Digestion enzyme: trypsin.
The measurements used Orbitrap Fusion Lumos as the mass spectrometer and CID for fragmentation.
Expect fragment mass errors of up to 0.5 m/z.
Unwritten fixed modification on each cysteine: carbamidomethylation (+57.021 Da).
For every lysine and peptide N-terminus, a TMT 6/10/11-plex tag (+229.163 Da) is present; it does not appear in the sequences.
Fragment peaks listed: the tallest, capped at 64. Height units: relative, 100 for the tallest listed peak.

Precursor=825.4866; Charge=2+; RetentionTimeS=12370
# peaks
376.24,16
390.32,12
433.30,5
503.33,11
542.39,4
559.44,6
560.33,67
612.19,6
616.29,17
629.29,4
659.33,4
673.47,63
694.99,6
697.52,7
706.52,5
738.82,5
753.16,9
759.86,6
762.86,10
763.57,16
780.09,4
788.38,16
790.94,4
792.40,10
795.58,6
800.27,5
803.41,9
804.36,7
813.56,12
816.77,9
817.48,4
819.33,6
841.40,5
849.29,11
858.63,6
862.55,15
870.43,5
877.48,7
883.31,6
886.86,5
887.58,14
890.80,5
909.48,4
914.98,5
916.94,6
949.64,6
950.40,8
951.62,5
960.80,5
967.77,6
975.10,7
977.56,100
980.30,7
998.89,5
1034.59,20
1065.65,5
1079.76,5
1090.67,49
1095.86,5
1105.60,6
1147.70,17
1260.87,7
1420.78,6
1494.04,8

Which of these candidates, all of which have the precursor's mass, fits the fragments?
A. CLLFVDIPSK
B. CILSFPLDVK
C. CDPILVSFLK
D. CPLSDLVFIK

The answer is A.

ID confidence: very strong
Interpreted peaks: [(376.24, "y1"), (560.33, "y3"), (673.47, "y4"), (788.38, "y5"), (887.58, "y6"), (1034.59, "y7"), (1147.70, "y8"), (1260.87, "y9"), (390.32, "b1"), (503.33, "b2"), (616.29, "b3"), (763.57, "b4"), (862.55, "b5"), (977.56, "b6"), (1090.67, "b7"), (542.39, "y3-H2O"), (949.64, "a6"), (816.77, "p-H2O²⁺")]